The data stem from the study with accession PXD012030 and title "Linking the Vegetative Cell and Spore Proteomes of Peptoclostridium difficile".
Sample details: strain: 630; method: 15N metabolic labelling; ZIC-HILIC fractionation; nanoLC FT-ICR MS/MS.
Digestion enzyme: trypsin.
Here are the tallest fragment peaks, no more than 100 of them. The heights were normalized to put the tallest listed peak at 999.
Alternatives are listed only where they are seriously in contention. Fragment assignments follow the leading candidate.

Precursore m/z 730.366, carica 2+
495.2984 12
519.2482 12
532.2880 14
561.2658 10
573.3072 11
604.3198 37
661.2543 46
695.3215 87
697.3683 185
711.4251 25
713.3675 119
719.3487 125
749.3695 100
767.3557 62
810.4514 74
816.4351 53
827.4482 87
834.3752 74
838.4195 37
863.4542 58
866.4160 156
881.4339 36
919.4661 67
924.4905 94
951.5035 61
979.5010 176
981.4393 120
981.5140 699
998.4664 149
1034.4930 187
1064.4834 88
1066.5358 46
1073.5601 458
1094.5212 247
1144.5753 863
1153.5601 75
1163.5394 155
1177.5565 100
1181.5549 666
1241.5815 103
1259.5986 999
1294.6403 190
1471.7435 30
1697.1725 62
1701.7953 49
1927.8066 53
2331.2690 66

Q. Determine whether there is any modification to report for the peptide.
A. Nope.

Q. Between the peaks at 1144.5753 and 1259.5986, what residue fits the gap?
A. It works out to 115.0233, which fits aspartate (D) (residue mass 115.0269).

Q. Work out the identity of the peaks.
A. {"y5": 697.3683, "y6": 810.4514, "y7": 924.4905, "y8": 981.5140, "y9": 1144.5753, "y10": 1259.5986, "b8": 919.4661, "b9": 1034.4930, "b10": 1181.5549, "b11": 1294.6403, "y10-H2O": 1241.5815, "b10-H2O": 1163.5394, "a10": 1153.5601, "internal-IRDF": 532.2880}

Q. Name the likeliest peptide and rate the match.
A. TVDYGNIRDFIF [very strong, 99%]

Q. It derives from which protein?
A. Staygreen protein domain-containing protein (CD630_36130, Q181L4), residues 139 to 150.